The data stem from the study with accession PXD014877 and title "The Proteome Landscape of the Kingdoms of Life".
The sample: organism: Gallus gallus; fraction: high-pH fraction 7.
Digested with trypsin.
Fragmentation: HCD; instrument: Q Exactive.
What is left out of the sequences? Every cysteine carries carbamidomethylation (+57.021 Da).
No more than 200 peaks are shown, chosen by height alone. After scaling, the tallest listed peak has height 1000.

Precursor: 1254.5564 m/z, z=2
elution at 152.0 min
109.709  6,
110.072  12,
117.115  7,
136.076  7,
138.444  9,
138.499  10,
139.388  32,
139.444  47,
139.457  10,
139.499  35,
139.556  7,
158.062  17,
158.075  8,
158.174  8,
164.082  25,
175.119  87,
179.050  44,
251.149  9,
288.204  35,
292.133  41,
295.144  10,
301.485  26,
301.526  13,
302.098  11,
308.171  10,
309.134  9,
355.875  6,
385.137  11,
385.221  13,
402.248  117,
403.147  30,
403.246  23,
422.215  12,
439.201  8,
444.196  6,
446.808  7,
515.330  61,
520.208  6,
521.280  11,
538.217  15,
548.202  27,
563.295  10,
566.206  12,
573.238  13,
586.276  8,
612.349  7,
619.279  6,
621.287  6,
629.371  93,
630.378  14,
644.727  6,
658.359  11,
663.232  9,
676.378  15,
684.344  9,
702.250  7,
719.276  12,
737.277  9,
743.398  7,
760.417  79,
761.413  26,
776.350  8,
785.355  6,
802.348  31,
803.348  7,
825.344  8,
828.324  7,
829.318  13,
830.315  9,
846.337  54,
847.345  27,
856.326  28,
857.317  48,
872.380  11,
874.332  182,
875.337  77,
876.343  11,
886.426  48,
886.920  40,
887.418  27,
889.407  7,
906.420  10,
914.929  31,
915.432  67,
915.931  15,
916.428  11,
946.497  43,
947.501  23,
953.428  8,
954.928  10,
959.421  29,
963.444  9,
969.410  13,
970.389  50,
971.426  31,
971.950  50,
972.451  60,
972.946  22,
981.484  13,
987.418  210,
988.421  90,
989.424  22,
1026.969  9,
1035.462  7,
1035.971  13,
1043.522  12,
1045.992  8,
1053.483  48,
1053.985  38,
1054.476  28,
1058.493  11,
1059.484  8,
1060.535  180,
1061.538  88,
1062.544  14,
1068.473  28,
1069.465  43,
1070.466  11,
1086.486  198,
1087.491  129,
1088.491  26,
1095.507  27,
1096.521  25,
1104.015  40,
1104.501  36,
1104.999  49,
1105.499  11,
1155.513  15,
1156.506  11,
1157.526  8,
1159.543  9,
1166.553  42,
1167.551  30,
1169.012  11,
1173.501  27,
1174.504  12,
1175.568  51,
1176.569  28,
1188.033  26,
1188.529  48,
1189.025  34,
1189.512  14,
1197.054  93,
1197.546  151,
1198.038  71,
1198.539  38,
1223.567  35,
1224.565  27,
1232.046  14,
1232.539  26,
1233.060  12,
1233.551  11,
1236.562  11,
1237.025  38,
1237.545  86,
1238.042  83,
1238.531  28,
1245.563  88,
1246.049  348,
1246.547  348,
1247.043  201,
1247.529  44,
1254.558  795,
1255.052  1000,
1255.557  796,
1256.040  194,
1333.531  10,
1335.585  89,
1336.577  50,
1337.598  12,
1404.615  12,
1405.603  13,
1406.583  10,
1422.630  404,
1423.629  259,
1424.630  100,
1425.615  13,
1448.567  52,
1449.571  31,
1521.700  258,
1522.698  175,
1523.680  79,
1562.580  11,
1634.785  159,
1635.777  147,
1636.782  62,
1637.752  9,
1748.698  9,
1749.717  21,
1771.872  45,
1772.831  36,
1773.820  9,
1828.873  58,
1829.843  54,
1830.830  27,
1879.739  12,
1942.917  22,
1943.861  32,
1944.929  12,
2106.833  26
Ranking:
* N[+0.9840]GETYNGHLVSCDNWMNINLR (98%)
Elemental formula: C105H158N32O36S2
Calculated monoisotopic mass: 2507.0958 Da
Error: +1.0 ppm
Intensity explained: 82%
Backbone bonds with an ion: 19 of 20
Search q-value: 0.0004
Observed mass: 2507.098 Da
Order not shown by the fragments: G2-E3
Assignments: 175.119 is y1+ | 288.204 is y2+ | 402.248 is y3+ | 515.330 is y4+ | 629.371 is y5+ | 760.417 is y6+ | 946.497 is y7+ | 1060.535 is y8+ | 1175.568 is y9+ | 1335.585 is y10+ | 1422.630 is y11+ | 1521.700 is y12+ | 1634.785 is y13+ | 1771.872 is y14+ | 886.426 is y14++ | 1828.873 is y15+ | 914.929 is y15++ | 1942.917 is y16+ | 971.950 is y16++ | 1053.483 is y17++ | 1104.015 is y18++ | 1197.054 is y20++ | 302.098 is b3+ | 403.147 is b4+ | 566.206 is b5+ | 737.277 is b7+ | 874.332 is b8+ | 987.418 is b9+ | 1086.486 is b10+ | 1173.501 is b11+ | 1333.531 is b12+ | 1448.567 is b13+ | 1748.698 is b15+ | 1879.739 is b16+ | 2106.833 is b18+ | 385.221 is y3-NH3+ | 612.349 is y5-NH3+ | 743.398 is y6-NH3+ | 1043.522 is y8-NH3+ | 1404.615 is y11-H2O+ | 1405.603 is y11-NH3+ | 906.420 is y15-NH3++ | 963.444 is y16-NH3++ | 1095.507 is y18-NH3++ | 1159.543 is y19-H2O++ | 1188.033 is y20-H2O++ | 1188.529 is y20-NH3++ | 385.137 is b4-H2O+ | 548.202 is b5-H2O+ | 663.232 is b6-NH3+ | 719.276 is b7-H2O+ | 856.326 is b8-H2O+ | 857.317 is b8-NH3+ | 969.410 is b9-H2O+ | 970.389 is b9-NH3+ | 1068.473 is b10-H2O+ | 1069.465 is b10-NH3+ | 1155.513 is b11-H2O+ | 538.217 is a5+ | 846.337 is a8+ | 959.421 is a9+ | 1058.493 is a10+ | 1245.563 is precursor-H2O++ | 1246.049 is precursor-NH3++ | 1254.558 is precursor++ | 251.149 is internal HL | 308.171 is internal GHL | 422.215 is internal NGHL | 110.072 is immonium H | 136.076 is immonium Y | 630.378 is y5+ iso1 | 847.345 is a8+ iso1 | 875.337 is b8+ iso1 | 876.343 is b8+ iso2 | 886.920 is y14++ iso1 | 887.418 is y14++ iso2 | 915.432 is y15++ iso1 | 915.931 is y15++ iso2 | 916.428 is y15++ iso3 | 947.501 is y7+ iso1 | 972.451 is y16++ iso1 | 972.946 is y16++ iso2 | 988.421 is b9+ iso1 | 989.424 is b9+ iso2 | 1053.985 is y17++ iso1 | 1061.538 is y8+ iso1 | 1062.544 is y8+ iso2 | 1070.466 is b10-NH3+ iso1 | 1087.491 is b10+ iso1 | 1088.491 is b10+ iso2 | 1174.504 is b11+ iso1 | 1176.569 is y9+ iso1 | 1189.025 is y20-NH3++ iso1 | 1197.546 is y20++ iso1 | 1198.038 is y20++ iso2 | 1198.539 is y20++ iso3 | 1246.547 is precursor-NH3++ iso1 | 1247.043 is precursor-NH3++ iso2 | 1255.052 is precursor++ iso1 | 1255.557 is precursor++ iso2 | 1336.577 is y10+ iso1 | 1423.629 is y11+ iso1 | 1424.630 is y11+ iso2 | 1449.571 is b13+ iso1 | 1522.698 is y12+ iso1 | 1635.777 is y13+ iso1 | 1636.782 is y13+ iso2